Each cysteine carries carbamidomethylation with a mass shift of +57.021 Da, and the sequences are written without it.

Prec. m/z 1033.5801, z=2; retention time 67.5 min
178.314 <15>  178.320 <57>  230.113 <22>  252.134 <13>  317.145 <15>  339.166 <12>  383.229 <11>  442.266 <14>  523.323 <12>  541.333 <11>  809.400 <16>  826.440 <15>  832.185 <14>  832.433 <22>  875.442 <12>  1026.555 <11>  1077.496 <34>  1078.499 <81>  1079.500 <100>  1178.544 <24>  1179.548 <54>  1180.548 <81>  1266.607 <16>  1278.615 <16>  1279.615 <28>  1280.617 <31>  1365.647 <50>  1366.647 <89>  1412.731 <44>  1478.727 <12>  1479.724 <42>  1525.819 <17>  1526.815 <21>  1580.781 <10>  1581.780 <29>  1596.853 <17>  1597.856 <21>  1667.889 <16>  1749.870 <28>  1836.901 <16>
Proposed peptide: VVTVAALGTN[Deamidated]ISIHKDEIGK
Assignment confidence: medium, 80%
What each peak is:
ion	m/z
b6-H2O	523.323
b6	541.333
y7	826.440
y9	1026.555
y13	1412.731
y14	1525.819
y14 isotope	1526.815
y15	1596.853
y15 isotope	1597.856
y16	1667.889

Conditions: The sample analysed here came from Homo sapiens. The peptides result from digestion with trypsin. Tandem mass spectra were obtained by HCD.